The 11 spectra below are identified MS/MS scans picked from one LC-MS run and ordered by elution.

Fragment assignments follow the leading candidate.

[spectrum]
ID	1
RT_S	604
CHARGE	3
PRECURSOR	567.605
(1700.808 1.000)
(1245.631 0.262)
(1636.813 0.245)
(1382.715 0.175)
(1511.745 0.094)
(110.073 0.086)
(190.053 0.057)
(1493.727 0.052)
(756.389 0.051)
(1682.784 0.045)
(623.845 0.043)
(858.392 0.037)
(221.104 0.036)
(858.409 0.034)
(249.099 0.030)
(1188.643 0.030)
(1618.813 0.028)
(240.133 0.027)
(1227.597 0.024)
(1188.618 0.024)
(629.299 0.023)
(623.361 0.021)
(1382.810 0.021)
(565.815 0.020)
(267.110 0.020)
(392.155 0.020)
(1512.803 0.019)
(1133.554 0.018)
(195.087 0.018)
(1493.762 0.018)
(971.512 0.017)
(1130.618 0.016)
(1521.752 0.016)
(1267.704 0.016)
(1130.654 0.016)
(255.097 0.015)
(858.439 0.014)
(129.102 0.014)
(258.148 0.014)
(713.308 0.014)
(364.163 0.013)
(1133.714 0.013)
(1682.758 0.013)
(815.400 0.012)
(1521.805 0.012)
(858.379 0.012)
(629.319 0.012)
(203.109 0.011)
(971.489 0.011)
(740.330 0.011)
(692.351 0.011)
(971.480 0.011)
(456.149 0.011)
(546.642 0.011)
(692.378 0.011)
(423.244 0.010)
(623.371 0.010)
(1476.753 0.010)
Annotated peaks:
1188.643: y10
1245.631: y11
1382.715: y12
1511.745: y13
756.389: y13(2+)
190.053: b1
456.149: b3
629.299: y5-NH3
858.409: y7-NH3
971.489: y8-NH3
1493.762: y13-H2O
255.097: b2-CH4SO
392.155: b3-CH4SO
1700.808: parent
110.073: imm H
Ranking:
1. [Acetyl]-M[Oxidation]EHGSIITQARRED	90%
Modifications: acetylation on the N-terminus and oxidation on M1
Calculated mass: 1699.7948 Da
Source protein: Carboxy-terminal domain RNA polymerase II polypeptide A small phosphatase 2 (CTDSP2, O14595)
Residues whose order the peaks leave open: S5-D14

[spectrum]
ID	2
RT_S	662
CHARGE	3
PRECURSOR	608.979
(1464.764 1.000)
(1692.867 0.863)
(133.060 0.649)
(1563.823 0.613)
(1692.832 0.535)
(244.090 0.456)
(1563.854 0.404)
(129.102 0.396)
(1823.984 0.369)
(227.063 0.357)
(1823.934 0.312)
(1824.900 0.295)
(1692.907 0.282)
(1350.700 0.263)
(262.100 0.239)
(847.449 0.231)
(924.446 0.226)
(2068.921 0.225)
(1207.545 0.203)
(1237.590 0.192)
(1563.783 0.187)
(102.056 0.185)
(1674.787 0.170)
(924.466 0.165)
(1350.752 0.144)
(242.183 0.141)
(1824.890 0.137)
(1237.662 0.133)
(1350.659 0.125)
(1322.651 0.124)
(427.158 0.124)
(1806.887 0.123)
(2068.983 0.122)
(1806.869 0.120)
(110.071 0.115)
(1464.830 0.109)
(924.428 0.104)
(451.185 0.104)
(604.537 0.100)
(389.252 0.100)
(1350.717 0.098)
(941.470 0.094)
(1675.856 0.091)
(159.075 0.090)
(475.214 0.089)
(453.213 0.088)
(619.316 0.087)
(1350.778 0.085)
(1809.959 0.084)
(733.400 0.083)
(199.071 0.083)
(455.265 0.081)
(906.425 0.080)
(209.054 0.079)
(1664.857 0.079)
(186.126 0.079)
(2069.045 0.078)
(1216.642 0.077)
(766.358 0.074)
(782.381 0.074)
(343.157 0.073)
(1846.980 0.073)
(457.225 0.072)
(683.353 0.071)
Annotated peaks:
133.060: y1
262.100: y2
475.214: y4
242.183: b2
389.252: b3
924.446: b8
619.316: b11(2+)
1350.717: b12
1464.764: b13
1563.823: b14
1692.867: b15
244.090: y2-H2O
343.157: y3-H2O
186.126: b3-H2O(2+)
906.425: b8-H2O
1675.856: b15-NH3
1664.857: a15
102.056: imm E
Ranking:
1. IKFM[Oxidation]ETSAKANINVEN	99%
Modifications: oxidation on M4
Calculated mass: 1823.9087 Da
Source protein: Ras-related protein Rab-8A (RAB8A, P61006)
Residues whose order the peaks leave open: I1-K2, M4-A8, K9-N11

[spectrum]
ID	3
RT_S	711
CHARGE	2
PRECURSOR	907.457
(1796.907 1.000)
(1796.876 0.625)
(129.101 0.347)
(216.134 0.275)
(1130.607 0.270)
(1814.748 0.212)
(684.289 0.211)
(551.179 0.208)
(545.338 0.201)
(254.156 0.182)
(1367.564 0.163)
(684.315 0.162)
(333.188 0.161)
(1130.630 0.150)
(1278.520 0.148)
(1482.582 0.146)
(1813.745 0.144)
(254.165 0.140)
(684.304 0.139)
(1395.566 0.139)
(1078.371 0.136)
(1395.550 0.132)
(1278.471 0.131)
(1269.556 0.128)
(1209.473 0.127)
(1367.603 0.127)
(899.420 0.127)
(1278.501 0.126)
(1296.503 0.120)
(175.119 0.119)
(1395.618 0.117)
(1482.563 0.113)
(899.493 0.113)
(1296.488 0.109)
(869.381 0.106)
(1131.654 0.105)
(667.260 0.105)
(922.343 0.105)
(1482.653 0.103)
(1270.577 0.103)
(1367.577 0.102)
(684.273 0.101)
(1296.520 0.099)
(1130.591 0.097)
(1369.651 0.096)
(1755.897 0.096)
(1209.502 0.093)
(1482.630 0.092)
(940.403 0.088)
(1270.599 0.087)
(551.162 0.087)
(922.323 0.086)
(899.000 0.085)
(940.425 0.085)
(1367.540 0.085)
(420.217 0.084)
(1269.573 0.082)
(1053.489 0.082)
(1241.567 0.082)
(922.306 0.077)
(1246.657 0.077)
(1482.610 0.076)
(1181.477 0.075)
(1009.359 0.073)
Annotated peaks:
175.119: y1
545.338: y5
1130.607: y11
254.165: b2
684.289: b6
869.381: b8
940.403: b9
1053.489: b10
1269.573: b12
667.260: b6-NH3
1241.567: a12
1270.577: b12 13C
Ranking:
1. RPGEEDNAAISEVGTIR	90%
Modifications: none
Calculated mass: 1812.8966 Da
Source protein: Bone morphogenetic protein receptor type-2 (BMPR2, Q13873)
Residues whose order the peaks leave open: R1-P2, G3-D6, N7-A8, S11-E12, V13-I16

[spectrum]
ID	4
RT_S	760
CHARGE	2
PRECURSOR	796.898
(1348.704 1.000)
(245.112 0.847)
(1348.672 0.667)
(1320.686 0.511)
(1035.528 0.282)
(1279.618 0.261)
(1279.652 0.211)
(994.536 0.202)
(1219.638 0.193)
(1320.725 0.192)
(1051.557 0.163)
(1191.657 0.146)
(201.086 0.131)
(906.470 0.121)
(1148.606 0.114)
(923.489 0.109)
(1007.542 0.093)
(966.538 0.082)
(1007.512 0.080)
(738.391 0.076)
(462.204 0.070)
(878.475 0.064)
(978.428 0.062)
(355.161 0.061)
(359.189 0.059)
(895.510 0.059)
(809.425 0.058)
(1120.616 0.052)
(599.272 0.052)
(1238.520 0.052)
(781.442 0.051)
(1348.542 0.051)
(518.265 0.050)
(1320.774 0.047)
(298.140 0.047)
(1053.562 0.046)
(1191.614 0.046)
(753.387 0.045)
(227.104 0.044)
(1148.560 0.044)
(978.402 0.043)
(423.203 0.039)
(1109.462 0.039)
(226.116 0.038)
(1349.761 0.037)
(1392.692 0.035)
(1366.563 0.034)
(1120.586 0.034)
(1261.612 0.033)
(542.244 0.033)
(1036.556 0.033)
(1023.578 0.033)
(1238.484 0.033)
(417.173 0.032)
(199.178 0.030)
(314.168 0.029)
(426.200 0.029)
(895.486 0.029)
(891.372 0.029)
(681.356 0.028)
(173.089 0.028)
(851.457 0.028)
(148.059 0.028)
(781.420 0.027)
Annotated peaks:
148.059: y1
245.112: y2
542.244: y5
599.272: y6
1279.618: y13
1392.692: y14
201.086: b2
314.168: b3
753.387: b7
923.489: b9
994.536: b10
1051.557: b11
1148.606: b12
1219.638: b13
1348.672: b14
227.104: y2-H2O
1035.528: y11-H2O
518.265: y11-H2O(2+)
1261.612: y13-H2O
906.470: b9-NH3
173.089: a2
966.538: a10
1320.686: a14
226.116: int(AGP)
298.140: int(PAE)
355.161: int(GPAE)
Ranking:
1. AELPEGRGLAGPAEPE	99%
Modifications: none
Calculated mass: 1591.7842 Da
Source protein: Tumor necrosis factor receptor superfamily member 8 (TNFRSF8, P28908)
Residues whose order the peaks leave open: A1-E2, P4-R7, G8-L9

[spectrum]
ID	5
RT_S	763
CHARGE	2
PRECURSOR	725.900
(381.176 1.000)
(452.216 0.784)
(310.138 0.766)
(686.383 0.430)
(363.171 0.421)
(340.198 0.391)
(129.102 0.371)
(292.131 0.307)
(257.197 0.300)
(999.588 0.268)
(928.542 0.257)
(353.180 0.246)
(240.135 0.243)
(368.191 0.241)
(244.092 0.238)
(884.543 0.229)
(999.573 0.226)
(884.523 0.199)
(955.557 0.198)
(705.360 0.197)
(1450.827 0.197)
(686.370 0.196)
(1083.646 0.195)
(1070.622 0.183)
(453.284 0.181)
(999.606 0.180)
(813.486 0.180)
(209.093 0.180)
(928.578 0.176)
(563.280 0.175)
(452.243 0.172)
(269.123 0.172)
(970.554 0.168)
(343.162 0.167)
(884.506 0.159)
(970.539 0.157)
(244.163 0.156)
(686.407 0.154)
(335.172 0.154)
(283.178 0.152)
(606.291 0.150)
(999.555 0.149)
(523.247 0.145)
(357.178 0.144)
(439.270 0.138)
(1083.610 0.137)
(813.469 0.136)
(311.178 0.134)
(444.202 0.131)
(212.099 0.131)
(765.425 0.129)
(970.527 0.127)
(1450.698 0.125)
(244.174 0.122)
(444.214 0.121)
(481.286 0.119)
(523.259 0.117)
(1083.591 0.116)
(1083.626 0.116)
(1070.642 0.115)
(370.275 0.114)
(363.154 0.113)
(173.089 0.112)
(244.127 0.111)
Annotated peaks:
244.163: y2
928.542: y8
999.588: y9
1070.622: y10
209.093: b2
310.138: b3
381.176: b4
452.216: b5
523.247: b6
292.131: b3-H2O
363.171: b4-H2O
606.291: b7-H2O
705.360: b8-H2O
353.180: a4
244.127: int(TAA)
343.162: int(VQD)
357.178: int(QDI)
Ranking:
1. [Gln->pyro-Glu]-QPTAAATVQDIKKP	90%
Modifications: cyclisation to pyroglutamate on the N-terminus
Calculated mass: 1449.7827 Da
Source protein: Lysosome-associated membrane glycoprotein 3 (LAMP3, Q9UQV4)
Residues whose order the peaks leave open: Q1-P2, T7-K12, K13-P14

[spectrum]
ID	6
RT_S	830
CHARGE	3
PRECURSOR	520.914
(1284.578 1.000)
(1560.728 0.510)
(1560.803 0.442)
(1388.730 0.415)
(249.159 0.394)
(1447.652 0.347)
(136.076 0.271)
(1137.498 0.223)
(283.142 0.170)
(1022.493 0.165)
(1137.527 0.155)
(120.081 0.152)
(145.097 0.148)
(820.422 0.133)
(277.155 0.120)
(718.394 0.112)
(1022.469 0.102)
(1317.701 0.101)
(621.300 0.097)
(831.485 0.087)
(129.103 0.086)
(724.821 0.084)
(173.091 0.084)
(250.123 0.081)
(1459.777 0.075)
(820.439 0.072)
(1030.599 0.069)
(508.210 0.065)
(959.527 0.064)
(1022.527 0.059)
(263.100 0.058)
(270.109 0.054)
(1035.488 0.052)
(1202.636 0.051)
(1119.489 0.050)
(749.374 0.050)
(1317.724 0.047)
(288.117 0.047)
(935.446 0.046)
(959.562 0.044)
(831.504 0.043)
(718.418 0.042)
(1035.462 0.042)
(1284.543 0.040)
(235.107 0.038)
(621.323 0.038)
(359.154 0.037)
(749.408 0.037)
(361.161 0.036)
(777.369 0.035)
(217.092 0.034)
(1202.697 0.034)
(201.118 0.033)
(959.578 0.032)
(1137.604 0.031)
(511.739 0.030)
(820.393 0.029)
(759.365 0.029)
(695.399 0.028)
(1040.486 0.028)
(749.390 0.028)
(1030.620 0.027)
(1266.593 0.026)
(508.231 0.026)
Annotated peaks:
250.123: y2
508.210: y4
621.300: y5
749.390: y6
820.422: y7
935.446: y8
1022.493: y9
511.739: y9(2+)
1137.498: y10
1284.578: y11
1447.652: y12
277.155: b2
129.103: y1-H2O
361.161: y3-H2O
1119.489: y10-H2O
249.159: a2
1560.728: parent
120.081: imm F
136.076: imm Y
Ranking:
1. IYFDSDAKIEECK	99%
Modifications: none
Calculated mass: 1559.7178 Da
Source protein: Mucolipin-2 (MCOLN2, Q8IZK6)
Residues whose order the peaks leave open: C12-K13
Apparently also in the isolation window: TAADTAAQITQRKW/3 at m/z 520.94, with b2 173.091, b4 359.154, y6 831.485, y11 1317.701, y12 1388.730, y13 1459.777

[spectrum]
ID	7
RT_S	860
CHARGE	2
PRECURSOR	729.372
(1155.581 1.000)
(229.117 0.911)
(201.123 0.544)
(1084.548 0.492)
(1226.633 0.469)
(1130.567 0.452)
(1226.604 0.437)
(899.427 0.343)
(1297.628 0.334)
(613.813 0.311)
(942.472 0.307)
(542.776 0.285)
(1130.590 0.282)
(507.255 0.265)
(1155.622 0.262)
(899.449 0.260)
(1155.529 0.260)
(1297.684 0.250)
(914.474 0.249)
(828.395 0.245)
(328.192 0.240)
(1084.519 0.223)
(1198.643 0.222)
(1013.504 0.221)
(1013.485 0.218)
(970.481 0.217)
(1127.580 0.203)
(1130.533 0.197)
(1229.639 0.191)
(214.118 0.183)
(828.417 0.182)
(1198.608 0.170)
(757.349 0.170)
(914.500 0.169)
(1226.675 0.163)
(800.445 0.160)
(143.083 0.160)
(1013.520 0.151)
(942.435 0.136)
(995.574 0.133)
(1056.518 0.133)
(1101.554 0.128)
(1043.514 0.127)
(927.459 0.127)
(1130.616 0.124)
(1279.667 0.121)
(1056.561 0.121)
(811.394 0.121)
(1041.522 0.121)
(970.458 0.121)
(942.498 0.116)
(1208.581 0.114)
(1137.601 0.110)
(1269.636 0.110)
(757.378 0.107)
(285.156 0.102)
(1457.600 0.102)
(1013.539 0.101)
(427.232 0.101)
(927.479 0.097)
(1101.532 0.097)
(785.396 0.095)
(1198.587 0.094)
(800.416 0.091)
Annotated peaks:
800.445: y10
914.474: y11
1043.514: y12
1130.567: y13
1229.639: y14
229.117: b2
328.192: b3
942.472: b9
1013.504: b10
507.255: b10(2+)
1084.548: b11
542.776: b11(2+)
1155.581: b12
1226.604: b13
613.813: b13(2+)
1297.628: b14
143.083: y2-H2O
214.118: y3-H2O
285.156: y4-H2O
1208.581: b13-H2O
1279.667: b14-H2O
201.123: a2
1127.580: a12
Ranking:
1. DLVSENAGRAAAAAAA	99%
Modifications: none
Calculated mass: 1456.7270 Da
Source protein: Solute carrier family 12 member 2 (SLC12A2, P55011)
Residues whose order the peaks leave open: D1-L2, A7-R9

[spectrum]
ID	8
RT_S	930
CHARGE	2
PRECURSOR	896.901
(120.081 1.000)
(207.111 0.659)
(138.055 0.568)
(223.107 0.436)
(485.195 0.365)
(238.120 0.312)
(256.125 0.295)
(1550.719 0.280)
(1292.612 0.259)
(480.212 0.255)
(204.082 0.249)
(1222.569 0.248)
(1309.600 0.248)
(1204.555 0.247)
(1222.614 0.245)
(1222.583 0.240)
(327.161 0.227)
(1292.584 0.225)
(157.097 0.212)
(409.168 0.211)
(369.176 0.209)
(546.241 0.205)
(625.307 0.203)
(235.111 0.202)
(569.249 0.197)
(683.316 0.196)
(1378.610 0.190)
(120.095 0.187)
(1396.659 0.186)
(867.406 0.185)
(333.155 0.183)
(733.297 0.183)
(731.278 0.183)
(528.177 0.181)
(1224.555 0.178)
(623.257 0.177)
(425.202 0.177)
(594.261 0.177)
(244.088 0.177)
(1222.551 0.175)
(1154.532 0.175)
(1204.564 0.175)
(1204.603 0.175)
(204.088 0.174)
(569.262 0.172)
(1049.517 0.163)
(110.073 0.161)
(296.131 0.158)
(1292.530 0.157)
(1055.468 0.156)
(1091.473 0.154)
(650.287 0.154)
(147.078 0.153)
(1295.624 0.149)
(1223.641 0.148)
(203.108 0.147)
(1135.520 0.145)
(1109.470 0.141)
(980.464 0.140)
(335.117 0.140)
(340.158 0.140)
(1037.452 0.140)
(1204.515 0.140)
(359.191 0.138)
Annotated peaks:
223.107: y2
1224.555: y12
1550.719: y16
569.262: b6
1109.470: b11
1222.569: b12
1309.600: b13
1396.659: b14
409.168: b4-H2O
480.212: b5-H2O
1091.473: b11-H2O
546.241: b11-H2O(2+)
1204.555: b12-H2O
1292.584: b13-NH3
1378.610: b14-H2O
110.073: imm H
120.081: imm F
Ranking:
1. [Acetyl]-AEPSAATQSHSISSSSFG	90%
Modifications: acetylation on the N-terminus
Calculated mass: 1791.7911 Da
Source protein: Reticulon-3 (RTN3, O95197)
Residues whose order the peaks leave open: A1-E2, P3-A6, T7-S11, F17-G18

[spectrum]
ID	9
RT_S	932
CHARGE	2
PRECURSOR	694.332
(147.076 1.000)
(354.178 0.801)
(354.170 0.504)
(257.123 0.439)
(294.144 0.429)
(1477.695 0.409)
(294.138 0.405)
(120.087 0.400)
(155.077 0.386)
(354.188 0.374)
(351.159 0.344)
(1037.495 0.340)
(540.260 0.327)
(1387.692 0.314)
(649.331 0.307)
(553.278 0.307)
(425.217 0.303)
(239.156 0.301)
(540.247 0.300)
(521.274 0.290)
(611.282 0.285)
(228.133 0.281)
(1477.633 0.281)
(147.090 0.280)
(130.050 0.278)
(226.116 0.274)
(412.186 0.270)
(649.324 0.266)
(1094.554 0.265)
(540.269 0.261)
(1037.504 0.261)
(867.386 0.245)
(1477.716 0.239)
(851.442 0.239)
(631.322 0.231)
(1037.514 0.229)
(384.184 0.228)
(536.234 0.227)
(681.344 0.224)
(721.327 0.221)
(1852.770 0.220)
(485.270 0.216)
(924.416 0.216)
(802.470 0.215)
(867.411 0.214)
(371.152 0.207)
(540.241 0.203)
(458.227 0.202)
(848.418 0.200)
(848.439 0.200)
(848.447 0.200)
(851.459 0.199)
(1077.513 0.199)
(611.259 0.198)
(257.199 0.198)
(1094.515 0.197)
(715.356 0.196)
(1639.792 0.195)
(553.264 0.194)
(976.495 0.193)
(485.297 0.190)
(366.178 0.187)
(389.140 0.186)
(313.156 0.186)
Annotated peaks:
147.076: y1
294.144: y2
521.274: y5
649.331: y6
848.418: y8
976.495: y9
412.186: b5
540.241: b6
611.282: b7
867.386: b9
924.416: b10
1037.504: b11
1094.515: b12
130.050: y1-NH3
721.327: b8-H2O
1077.513: b12-NH3
228.133: int(GLG)
257.123: int(GAQ)
354.178: int(PGAQ)
425.217: int(PGAQA)
Ranking:
1. ADPGAQAQQGLGFQ	99%
Modifications: none
Calculated mass: 1386.6528 Da
Source protein: Lymphotoxin-beta (LTB, Q06643)
Residues whose order the peaks leave open: A1-A5

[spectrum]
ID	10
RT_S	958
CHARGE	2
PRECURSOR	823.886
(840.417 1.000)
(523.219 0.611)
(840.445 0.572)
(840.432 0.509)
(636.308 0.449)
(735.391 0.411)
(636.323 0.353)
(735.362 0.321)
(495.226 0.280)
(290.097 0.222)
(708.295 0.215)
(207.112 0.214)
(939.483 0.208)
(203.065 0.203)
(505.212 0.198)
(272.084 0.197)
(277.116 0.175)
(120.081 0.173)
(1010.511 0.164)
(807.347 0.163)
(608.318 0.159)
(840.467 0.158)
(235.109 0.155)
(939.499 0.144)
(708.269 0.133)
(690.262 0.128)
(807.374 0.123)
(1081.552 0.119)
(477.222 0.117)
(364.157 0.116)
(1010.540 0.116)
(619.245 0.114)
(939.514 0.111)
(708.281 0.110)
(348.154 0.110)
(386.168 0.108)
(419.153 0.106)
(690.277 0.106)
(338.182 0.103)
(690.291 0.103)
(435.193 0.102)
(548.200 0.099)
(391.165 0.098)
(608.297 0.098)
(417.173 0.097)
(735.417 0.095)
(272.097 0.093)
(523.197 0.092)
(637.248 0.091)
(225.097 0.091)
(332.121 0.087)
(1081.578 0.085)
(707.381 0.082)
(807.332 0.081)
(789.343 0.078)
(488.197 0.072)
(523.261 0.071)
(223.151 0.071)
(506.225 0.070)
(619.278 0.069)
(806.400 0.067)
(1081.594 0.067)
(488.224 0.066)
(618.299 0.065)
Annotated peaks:
840.417: y8
939.483: y9
1081.552: y11
203.065: b2
290.097: b3
637.248: b6
708.281: b7
807.347: b8
272.084: b3-H2O
419.153: b4-H2O
548.200: b5-H2O
789.343: b8-H2O
338.182: int(SHI)
348.154: int(FEA)
386.168: int(PSNS)
636.308: int(PSNSHI)
120.081: imm F
Ranking:
1. SDSFEAAVPSNSHIVS	90%
Modifications: none
Calculated mass: 1645.7584 Da
Source protein: CD226 antigen (CD226, Q15762)
Residues whose order the peaks leave open: S1-D2, F4-E5, P9-S16

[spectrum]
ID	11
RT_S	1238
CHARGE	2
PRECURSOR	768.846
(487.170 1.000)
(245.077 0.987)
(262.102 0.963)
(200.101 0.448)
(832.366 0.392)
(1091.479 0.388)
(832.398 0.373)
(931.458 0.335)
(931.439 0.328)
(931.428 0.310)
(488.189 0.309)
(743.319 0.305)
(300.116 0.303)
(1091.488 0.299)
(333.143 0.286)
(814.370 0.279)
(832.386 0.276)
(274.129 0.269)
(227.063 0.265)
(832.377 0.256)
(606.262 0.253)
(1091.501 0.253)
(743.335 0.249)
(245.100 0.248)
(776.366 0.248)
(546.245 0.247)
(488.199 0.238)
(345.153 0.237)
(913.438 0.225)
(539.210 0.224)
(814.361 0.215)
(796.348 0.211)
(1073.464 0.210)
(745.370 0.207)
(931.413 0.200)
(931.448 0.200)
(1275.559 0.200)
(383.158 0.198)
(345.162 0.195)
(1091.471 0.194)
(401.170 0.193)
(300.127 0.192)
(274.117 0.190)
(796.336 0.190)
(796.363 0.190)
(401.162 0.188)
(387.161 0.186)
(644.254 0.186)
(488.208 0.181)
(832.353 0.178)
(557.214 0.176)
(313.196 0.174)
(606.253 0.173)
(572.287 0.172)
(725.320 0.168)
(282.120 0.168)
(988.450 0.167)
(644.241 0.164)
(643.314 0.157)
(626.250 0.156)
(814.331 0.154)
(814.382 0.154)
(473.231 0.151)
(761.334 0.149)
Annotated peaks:
262.102: y2
333.143: y3
606.253: y6
776.366: y8
488.199: b5
761.334: b8
832.366: b9
931.439: b10
988.450: b11
1091.471: b12
245.077: y2-NH3
557.214: b6-H2O
644.254: b7-H2O
743.319: b8-H2O
814.361: b9-H2O
913.438: b10-H2O
1073.464: b12-H2O
345.162: int(GCLA)
401.170: int(PSDT)
Ranking:
1. SPSDTSSVAVGCLAQD	99%
Modifications: none
Calculated mass: 1535.6774 Da
Source protein: Immunoglobulin heavy constant mu (IGHM, P01871)
Residues whose order the peaks leave open: S1-T5, S6-V8, Q15-D16

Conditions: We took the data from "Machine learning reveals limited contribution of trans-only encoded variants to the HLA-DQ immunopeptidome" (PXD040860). The biological material was derived from Homo sapiens. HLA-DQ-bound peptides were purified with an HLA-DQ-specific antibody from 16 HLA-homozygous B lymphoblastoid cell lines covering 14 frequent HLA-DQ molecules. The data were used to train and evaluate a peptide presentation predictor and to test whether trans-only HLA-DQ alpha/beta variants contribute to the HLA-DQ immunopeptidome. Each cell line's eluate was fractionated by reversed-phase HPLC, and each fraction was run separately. Digestion enzyme: none used. These spectra were measured on TripleTOF 5600.